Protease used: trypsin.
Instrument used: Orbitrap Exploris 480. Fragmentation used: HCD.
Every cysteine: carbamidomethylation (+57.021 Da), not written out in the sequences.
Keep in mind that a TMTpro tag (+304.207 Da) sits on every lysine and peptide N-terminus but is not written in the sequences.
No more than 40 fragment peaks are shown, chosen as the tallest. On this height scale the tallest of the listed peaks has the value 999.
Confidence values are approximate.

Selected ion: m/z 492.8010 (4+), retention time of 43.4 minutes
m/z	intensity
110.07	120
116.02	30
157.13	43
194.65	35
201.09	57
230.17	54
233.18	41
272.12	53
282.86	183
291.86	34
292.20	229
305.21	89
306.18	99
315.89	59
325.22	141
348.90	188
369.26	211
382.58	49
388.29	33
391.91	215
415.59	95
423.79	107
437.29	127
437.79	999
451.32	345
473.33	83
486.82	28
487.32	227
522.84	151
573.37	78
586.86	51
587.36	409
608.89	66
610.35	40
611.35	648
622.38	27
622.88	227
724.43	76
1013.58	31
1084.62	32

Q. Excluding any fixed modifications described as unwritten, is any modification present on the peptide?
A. No reportable modification.

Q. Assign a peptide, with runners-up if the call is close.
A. KHVAEAICK - 0.99

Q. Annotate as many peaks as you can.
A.
110.07,imm H
201.09,int(AE)
272.12,int(AEA)
292.20,b2^3+
305.21,tag ion
306.18,y2^2+
325.22,b3^3+
348.90,b4^3+
369.26,b1^2+
391.91,b5^3+
415.59,b6^3+
437.79,b2^2+
451.32,y1
487.32,b3^2+
522.84,b4^2+
587.36,b5^2+
611.35,y2
622.88,b6^2+
724.43,y3

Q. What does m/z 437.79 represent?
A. The signal at m/z 437.79 corresponds to b2^2+, namely the first 2 residues (KH), charge 2+.

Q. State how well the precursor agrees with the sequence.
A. The computed m/z is 492.8025; the error is therefore -3.0 ppm.

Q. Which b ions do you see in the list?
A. b1, b2, b3, b4, b5 and b6.

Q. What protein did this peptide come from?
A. Apolipoprotein B-100 (APOB, P04114), residues 254 to 262.